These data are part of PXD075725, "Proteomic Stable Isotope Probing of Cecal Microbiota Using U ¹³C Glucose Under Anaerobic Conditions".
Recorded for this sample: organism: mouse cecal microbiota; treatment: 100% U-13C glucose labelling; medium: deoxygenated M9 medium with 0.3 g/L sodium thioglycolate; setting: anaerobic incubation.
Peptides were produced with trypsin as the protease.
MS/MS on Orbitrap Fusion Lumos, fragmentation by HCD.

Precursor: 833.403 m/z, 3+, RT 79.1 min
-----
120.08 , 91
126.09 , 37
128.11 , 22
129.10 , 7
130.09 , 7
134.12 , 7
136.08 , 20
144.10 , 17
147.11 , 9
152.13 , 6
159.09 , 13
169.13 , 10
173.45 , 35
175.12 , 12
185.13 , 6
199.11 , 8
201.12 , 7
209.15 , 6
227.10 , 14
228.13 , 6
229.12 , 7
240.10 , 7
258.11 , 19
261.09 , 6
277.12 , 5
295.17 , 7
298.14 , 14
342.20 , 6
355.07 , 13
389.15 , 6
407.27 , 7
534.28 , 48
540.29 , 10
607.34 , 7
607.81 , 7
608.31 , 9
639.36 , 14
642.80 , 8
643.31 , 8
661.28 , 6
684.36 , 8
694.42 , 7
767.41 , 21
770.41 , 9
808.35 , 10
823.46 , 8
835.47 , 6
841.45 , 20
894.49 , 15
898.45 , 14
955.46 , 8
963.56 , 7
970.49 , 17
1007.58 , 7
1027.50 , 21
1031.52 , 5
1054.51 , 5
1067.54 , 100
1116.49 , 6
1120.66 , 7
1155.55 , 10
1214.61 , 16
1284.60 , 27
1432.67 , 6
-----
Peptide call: TPMPIAQME[+14.0157]QE[+14.0157]FPEAYAEFLK
Confidence in the match: fair, 80%
Fragment matches:
y1: 147.11
y3: 407.27
y5: 607.34
y6: 770.41
y7: 841.45
y8: 970.49
y9: 1067.54
y9^2+: 534.28
y10: 1214.61
y10^2+: 607.81
b2: 199.11
b5: 540.29
b11: 1284.60
y1-H2O: 129.10
y1-NH3: 130.09
y5-H2O^2+: 295.17
y17-H2O^2+: 1027.50
internal IA: 185.13
internal PE: 227.10
internal EF: 277.12
internal PEA: 298.14
internal PEAYAE: 661.28
imm F: 120.08
imm Y: 136.08
y10^2+ iso1: 608.31